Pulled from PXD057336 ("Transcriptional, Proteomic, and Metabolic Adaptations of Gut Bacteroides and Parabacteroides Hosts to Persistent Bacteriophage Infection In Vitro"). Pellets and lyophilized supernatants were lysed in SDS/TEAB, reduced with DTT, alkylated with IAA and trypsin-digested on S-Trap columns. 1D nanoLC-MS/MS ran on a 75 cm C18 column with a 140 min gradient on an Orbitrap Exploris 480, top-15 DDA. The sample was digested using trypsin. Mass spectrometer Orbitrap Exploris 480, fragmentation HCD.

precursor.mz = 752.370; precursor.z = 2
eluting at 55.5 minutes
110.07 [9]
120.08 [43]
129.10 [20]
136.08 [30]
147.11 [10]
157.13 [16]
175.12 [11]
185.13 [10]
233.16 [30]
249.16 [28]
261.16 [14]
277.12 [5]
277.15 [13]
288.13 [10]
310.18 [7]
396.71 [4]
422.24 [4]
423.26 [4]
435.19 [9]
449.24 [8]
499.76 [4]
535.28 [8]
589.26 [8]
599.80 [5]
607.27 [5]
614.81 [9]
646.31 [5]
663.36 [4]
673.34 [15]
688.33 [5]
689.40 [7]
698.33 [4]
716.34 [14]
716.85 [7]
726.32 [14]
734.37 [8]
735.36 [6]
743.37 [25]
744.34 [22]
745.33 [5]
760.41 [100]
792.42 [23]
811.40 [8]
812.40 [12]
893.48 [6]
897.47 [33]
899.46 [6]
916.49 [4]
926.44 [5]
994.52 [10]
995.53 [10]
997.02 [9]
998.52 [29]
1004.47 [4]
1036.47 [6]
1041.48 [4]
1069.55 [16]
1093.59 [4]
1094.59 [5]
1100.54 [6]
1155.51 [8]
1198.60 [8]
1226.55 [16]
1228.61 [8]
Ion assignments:
175.12	y1
663.36	y5
760.41	y6
897.47	y7
449.24	y7^2
998.52	y8
499.76	y8^2
1069.55	y9
535.28	y9^2
1198.60	y10
599.80	y10^2
673.34	y11^2
716.85	y12^2
435.19	b4
288.13	b3-H2O
589.26	b6-H2O
726.32	b7-H2O
743.37	parent-H2O^2
233.16	int FL-CO
261.16	int FL
277.12	int FE
110.07	imm. H
120.08	imm. F
Leading candidate: ASFEATHPNFLNR, probability 99%
PTMs: none
Molecular formula: C67H98N20O20
Share of listed intensity explained: 52%
Cleavages seen: 9 of 12